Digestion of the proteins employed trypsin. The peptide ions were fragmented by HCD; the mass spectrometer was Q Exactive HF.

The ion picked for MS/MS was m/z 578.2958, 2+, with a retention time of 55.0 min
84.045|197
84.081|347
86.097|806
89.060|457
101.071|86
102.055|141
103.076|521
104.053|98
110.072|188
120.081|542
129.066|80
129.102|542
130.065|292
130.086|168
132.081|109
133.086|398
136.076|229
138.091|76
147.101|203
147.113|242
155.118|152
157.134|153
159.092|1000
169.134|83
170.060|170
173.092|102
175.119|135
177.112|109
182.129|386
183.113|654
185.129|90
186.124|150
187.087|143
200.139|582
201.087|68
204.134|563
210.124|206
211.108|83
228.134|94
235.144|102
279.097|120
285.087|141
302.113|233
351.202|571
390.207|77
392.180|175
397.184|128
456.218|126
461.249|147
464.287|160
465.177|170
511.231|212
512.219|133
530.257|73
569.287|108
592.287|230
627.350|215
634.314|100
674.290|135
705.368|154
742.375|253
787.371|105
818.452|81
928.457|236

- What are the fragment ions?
  y1: 147.113
y2: 204.134
y3: 351.202
y4: 464.287
y5: 627.350
y6: 742.375
y7: 928.457
b2: 228.134
y1-H2O: 129.102
y1-NH3: 130.086
y2-H2O: 186.124
y7-NH3²⁺: 456.218
b2-H2O: 210.124
b2-NH3: 211.108
b3-NH3: 397.184
b4-H2O: 511.231
b4-NH3: 512.219
b5-H2O: 674.290
b6-H2O: 787.371
a1: 101.071
a2: 200.139
precursor-H2O²⁺: 569.287
int. DY: 279.097
int. WD: 302.113
int. DYL: 392.180
int. WDY: 465.177
imm(Q-NH3): 84.045
imm(K-NH3): 84.081
imm(L/I): 86.097
imm(F): 120.081
imm(Y): 136.076
imm(W): 159.092

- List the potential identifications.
  QVWDYLFGK, 99%

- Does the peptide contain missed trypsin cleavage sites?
  Zero.

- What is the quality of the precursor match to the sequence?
  The computed m/z is 578.2953; the error is therefore +0.9 ppm.